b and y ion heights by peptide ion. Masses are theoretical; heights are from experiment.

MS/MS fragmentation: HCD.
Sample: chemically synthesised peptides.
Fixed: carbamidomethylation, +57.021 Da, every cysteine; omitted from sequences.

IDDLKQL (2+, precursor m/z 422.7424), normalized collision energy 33
132.102=100 [y1] 229.118=59 [b2] 344.145=50 [b3]
388.255=46 [y3] 713.383=39 [b6] 731.393=39 [y6]
616.366=23 [y5] 260.160=20 [y2] 501.340=16 [y4]

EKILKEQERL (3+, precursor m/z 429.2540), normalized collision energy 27
514.809=100 [y8(2+)] 458.267=61 [y7(2+)] 401.725=51 [y6(2+)]
674.347=33 [y5] 417.246=26 [y3] 802.442=19 [y6]
132.102=18 [y1] 545.304=16 [y4] 578.856=8 [y9(2+)]
288.203=7 [y2] 915.526=5 [y7] 258.145=3 [b2]
371.229=3 [b3]

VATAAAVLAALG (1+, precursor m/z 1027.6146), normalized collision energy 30
485.272=100 [b6] 584.340=72 [b7] 768.461=50 [b9]
697.424=47 [b8] 414.235=40 [b5] 839.499=17 [b10]
343.198=12 [b4] 272.160=6 [b3]